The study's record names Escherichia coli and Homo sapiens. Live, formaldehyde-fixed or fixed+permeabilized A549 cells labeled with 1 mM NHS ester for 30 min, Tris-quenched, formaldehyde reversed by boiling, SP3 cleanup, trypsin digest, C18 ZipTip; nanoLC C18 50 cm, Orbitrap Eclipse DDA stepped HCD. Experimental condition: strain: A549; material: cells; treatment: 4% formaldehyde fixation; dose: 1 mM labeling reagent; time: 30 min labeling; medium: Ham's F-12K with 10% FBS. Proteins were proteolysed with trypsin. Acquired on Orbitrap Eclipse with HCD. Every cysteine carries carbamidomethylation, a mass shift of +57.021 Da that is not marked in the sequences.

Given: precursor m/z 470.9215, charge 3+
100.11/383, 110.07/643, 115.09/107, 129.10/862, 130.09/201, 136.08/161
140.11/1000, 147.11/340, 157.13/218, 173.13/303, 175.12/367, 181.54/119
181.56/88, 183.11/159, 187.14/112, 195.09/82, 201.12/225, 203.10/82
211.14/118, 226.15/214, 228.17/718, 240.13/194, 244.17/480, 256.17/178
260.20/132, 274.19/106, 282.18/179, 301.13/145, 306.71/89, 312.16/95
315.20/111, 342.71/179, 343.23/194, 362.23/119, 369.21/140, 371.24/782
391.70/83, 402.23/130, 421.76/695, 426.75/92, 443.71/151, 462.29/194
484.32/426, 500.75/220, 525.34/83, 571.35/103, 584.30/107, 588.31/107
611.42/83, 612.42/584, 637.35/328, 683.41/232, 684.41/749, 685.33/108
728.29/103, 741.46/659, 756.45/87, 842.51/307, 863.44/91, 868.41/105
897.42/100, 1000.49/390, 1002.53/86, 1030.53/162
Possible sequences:
* HGFREGTTPK(prop)PK (confidence 0.40)
Fragment ions: {"147.11": "y1", "244.17": "y2", "525.34": "y4", "637.35": "y11^2", "195.09": "b2", "443.71": "b8^2", "584.30": "b10^2", "129.10": "y1-H2O", "130.09": "y1-NH3", "226.15": "y2-H2O", "868.41": "b8-H2O", "110.07": "immonium H"}